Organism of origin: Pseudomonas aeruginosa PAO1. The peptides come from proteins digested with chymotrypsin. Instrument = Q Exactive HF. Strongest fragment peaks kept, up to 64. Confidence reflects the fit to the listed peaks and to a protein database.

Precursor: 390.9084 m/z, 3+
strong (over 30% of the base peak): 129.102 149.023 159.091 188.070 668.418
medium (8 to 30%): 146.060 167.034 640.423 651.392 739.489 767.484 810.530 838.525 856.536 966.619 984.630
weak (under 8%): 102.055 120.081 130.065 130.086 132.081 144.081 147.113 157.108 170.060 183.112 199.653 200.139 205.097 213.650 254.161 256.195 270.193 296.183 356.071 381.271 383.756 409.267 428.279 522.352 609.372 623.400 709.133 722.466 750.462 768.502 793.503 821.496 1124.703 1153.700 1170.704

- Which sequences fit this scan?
  1. RRLIEVAKW (confidence 99%)

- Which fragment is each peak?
  668.42 → b5+
159.09 → imm W
640.42 → a5+
651.39 → b5-NH3+
767.48 → b6+
966.62 → b8+
810.53 → a7+
838.53 → b7+
739.49 → a6+
205.10 → y1+
750.46 → b6-NH3+
821.50 → b7-NH3+
522.35 → b4-NH3+
409.27 → b3-NH3+
157.11 → b2++
1170.70 → p+
213.65 → b3++
270.19 → b4++
102.06 → imm E
296.18 → b2-NH3+